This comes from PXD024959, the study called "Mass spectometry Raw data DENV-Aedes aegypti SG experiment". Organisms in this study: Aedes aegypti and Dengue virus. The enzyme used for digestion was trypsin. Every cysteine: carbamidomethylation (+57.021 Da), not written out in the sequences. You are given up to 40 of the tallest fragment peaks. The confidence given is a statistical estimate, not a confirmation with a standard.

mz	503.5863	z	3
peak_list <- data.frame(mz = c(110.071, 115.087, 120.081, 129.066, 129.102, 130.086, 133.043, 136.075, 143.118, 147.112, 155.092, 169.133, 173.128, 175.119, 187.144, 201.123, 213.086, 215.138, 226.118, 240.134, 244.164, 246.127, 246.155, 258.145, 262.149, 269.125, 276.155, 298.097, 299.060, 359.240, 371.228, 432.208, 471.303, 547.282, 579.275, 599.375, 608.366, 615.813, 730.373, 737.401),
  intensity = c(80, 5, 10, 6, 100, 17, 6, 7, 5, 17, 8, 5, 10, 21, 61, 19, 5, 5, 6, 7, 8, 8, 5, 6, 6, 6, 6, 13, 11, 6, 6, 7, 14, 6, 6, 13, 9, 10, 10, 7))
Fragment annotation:
mz,ion
147.112,y1 +K
244.164,y2 +P
471.303,y4 +AR
608.366,y5 +H
737.401,y6 +E
579.275,y9(2+) +CLM(+15.99)
432.208,y10(3+) +H
215.138,b2 +TI
129.102,y1-H2O
130.086,y1-NH3
547.282,y9-CH4SO(2+)
187.144,a2
110.071,H immonium
133.043,C(cam) immonium
Match: TIHCLM(+15.99)EHARPK (confident, 99%)
Modifications: oxidation on M6
Formula: C63H105N21O18S2
Theoretical neutral mass: 1507.7388 Da
Share of listed intensity explained: 61%
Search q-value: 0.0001
Observed mass: 1507.737 Da
Order not fixed by the main ion series: T1-I2, C4-M6, A9-R10